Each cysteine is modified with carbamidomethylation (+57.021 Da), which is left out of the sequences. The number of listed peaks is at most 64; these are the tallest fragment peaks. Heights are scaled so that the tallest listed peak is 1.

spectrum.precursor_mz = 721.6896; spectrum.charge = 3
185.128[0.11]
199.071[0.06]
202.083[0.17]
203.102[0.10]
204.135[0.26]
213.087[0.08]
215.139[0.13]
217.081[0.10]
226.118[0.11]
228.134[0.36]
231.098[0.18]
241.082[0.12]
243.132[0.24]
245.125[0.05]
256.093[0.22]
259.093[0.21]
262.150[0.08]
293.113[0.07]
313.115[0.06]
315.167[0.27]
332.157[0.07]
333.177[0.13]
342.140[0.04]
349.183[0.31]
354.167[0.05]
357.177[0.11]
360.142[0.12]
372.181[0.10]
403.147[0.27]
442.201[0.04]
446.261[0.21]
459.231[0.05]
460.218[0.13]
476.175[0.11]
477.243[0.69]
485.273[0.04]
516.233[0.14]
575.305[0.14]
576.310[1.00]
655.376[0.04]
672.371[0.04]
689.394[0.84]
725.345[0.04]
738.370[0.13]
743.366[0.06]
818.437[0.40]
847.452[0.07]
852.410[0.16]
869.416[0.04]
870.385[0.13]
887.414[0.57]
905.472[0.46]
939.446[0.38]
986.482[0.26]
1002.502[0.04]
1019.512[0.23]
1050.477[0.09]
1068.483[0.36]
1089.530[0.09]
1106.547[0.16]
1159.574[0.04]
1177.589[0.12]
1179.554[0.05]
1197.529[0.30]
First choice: (carb)-TEELNKEVASNSELVQSSR
Confidence: good, 85%
Runners-up: -
Modified residues: carbamylation on the N-terminus | Chemical formula: C87H147N27O37 | Theoretical neutral mass: 2162.0451 Da | Precursor error: +0.9 ppm | Explained intensity: 72% | Bond coverage: 13 of 18 | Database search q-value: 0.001 | Neutral mass: 2162.047 Da | Order not fixed by the main ion series: T1-E3, N5-E7, S18-R19
Labelled peaks:
185.128[0.11] "none"
199.071[0.06] "int(SE-H2O)"
202.083[0.17] "int(SN)"
203.102[0.10] "none"
204.135[0.26] "none"
213.087[0.08] "none"
215.139[0.13] "int(EL-CO)"
217.081[0.10] "int(SE)"
226.118[0.11] "none"
228.134[0.36] "int(LN)"
231.098[0.18] "int(EE-CO)"
241.082[0.12] "int(EE-H2O)"
243.132[0.24] "int(EL)"
245.125[0.05] "y2-NH3"
256.093[0.22] "b2-H2O"
259.093[0.21] "int(EE)"
262.150[0.08] "y2"
293.113[0.07] "none"
313.115[0.06] "none"
315.167[0.27] "int(VQS)"
332.157[0.07] "y3-NH3"
333.177[0.13] "none"
342.140[0.04] "none"
349.183[0.31] "y3"
354.167[0.05] "int(EEL-H2O)"
357.177[0.11] "int(ELN)"
360.142[0.12] "none"
372.181[0.10] "int(EEL)"
403.147[0.27] "b3"
442.201[0.04] "none"
446.261[0.21] "none"
459.231[0.05] "y4-H2O"
460.218[0.13] "y4-NH3"
476.175[0.11] "none"
477.243[0.69] "y4"
485.273[0.04] "int(ELNK)"
516.233[0.14] "b4"
575.305[0.14] "none"
576.310[1.00] "y5"
655.376[0.04] "none"
672.371[0.04] "y6-NH3"
689.394[0.84] "y6"
725.345[0.04] "none"
738.370[0.13] "none"
743.366[0.06] "none"
818.437[0.40] "y7"
847.452[0.07] "none"
852.410[0.16] "none"
869.416[0.04] "none"
870.385[0.13] "b7-NH3"
887.414[0.57] "b7"
905.472[0.46] "y8"
939.446[0.38] "none"
986.482[0.26] "b8"
1002.502[0.04] "none"
1019.512[0.23] "y9"
1050.477[0.09] "none"
1068.483[0.36] "none"
1089.530[0.09] "y10-NH3"
1106.547[0.16] "y10"
1159.574[0.04] "y11-H2O"
1177.589[0.12] "y11"
1179.554[0.05] "none"
1197.529[0.30] "none"

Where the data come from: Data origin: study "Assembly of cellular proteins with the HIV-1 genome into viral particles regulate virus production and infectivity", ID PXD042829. Biological source: Homo sapiens. Conditions of this sample: strain: SupT1; material: Flag immunoprecipitate from cell lysate. The proteins were cleaved with trypsin. MS instrument: Q Exactive. Fragment peaks have been charge-reduced to 1+ wherever their charge could be determined.